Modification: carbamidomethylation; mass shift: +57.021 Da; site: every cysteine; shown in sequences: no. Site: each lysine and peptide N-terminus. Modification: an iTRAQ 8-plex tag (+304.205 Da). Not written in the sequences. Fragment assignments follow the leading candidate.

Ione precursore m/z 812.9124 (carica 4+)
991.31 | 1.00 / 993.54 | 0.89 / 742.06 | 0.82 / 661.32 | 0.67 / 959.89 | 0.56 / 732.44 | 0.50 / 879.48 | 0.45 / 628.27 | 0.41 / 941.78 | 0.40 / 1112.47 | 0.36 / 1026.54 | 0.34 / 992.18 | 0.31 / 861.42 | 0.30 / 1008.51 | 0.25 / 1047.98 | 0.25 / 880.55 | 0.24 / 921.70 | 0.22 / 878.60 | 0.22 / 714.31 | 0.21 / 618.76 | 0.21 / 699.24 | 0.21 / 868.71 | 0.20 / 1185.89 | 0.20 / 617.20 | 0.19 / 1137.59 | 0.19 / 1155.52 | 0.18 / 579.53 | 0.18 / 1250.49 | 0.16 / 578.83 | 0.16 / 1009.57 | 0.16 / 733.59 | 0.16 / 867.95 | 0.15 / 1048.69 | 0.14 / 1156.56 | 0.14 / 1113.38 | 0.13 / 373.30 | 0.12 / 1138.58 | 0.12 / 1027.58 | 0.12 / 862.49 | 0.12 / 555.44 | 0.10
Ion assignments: 373.30 y3, 617.20 y5, 732.44 y6, 879.48 y7, 1026.54 y8, 1155.52 y9, 921.70 y15^2, 867.95 b12^2, 941.78 b13^2, 628.27 b13^3, 991.31 b14^2, 661.32 b14^3, 1047.98 b15^2, 1112.47 b16^2, 742.06 b16^3, 1185.89 b17^2, 959.89 b21^3, 993.54 b22^3, 714.31 y6-18, 1008.51 y8-18, 1137.59 y9-18, 733.59 y6 iso1, 880.55 y7 iso1, 1009.57 y8-18 iso1, 1027.58 y8 iso1, 1138.58 y9-18 iso1, 1156.56 y9 iso1
Candidate peptides: {"RDPQELLHNQQAFVIEFFDEDTPR": "99%"}
Modified residues: only the fixed ones; Theoretical neutral mass: 3247.6205 Da; Precursor error: -0.0 ppm; Share of listed intensity explained: 79%; Bond coverage: 11 of 23

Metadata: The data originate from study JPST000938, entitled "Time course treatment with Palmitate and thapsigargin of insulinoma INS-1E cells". The sample comes from Rattus rattus. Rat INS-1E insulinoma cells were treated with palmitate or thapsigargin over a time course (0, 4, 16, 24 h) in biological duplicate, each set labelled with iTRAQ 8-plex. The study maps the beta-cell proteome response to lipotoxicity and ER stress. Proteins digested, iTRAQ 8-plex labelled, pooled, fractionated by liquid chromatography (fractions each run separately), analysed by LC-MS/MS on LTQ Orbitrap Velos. Sample conditions: material: INS-1E insulinoma cells; strain: INS-1E. Proteins were proteolysed with trypsin. The measurements used LTQ Orbitrap Velos as the mass spectrometer and CID for fragmentation. Low-resolution MS/MS; allow 0.5 m/z on fragment masses.